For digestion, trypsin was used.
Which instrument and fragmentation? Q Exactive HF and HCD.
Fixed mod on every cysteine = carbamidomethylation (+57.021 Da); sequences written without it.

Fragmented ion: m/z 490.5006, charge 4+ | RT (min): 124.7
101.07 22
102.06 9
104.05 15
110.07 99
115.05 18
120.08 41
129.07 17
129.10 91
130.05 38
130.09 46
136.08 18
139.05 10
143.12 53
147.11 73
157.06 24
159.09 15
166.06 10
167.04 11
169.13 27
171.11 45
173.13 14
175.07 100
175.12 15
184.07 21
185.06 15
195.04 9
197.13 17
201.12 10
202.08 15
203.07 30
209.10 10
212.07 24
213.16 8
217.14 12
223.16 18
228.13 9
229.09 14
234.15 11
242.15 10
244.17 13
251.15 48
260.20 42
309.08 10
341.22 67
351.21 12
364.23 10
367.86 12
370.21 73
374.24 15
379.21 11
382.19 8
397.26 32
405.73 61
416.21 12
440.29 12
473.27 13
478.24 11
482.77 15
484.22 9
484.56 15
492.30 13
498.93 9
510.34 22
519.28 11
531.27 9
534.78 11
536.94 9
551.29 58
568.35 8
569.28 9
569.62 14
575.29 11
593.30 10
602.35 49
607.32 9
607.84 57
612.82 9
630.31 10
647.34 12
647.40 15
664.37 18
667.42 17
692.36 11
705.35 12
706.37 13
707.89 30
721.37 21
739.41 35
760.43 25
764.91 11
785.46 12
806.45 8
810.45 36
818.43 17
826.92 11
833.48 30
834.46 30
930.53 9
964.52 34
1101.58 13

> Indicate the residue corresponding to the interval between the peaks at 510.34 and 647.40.
The gap comes to 137.06. The residue that fits is histidine (H), residue mass 137.06.

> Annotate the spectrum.
mz,ion
104.05,M immonium
110.07,H immonium
129.10,y1-H2O
130.09,y1-NH3
147.11,y1
159.09,W immonium
175.07,a2
185.06,b2-H2O
203.07,b2
260.20,y2
364.23,int(ILH)
367.86,y8+++
397.26,y3
482.77,y7++
510.34,y4
551.29,y8++
607.84,y9++
647.40,y5
664.37,y10++
707.89,y11++
764.91,y12++
833.48,y6
964.52,y7
1101.58,y8

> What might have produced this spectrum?
DSNNNSILHMWHLHLK
Certainty: 90%
Another precursor seems to contribute: GAAAEAAGILQDAVSK (3+), giving b2 129.07, y2 234.15, y5 519.28, y6 647.34, y7 760.43, y9 930.53